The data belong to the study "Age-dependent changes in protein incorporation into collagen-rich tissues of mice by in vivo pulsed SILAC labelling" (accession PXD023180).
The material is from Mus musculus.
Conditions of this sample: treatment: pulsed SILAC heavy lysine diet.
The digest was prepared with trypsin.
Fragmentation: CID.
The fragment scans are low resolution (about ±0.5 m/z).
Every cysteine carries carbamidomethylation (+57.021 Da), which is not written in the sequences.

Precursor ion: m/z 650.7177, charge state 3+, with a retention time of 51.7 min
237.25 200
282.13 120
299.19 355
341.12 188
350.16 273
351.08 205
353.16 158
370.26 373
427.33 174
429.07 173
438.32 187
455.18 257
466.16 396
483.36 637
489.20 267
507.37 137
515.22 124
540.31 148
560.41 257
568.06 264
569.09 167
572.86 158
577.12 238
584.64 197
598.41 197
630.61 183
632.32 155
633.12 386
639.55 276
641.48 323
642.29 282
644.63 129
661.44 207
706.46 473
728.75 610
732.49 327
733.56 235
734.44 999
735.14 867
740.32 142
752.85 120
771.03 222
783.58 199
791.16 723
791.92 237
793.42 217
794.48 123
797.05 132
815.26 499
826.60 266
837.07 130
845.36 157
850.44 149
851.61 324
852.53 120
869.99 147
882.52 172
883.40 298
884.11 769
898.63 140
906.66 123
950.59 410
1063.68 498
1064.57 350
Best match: ALNALGQDVERPLILTVK
How sure: very strong, 99%
Modifications: none | Elemental formula: C87H152N24O26 | Error: +0.2 ppm | Share of listed intensity explained: 26% | Cleavages seen: 7 of 17 | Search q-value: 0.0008 | Protein: Desmoglein-3 (Dsg3, O35902) | Protein positions: 129-146 | Protein's organism: Mus musculus
Peak identities:
282.13  b3-NH3
299.19  b3
353.16  b4-NH3
370.26  b4
483.36  b5
540.31  b6
584.64  y10++ or b11++
633.12  b12++
734.44  y13++
783.58  y7
791.16  y14++
826.60  y15++
882.52  b9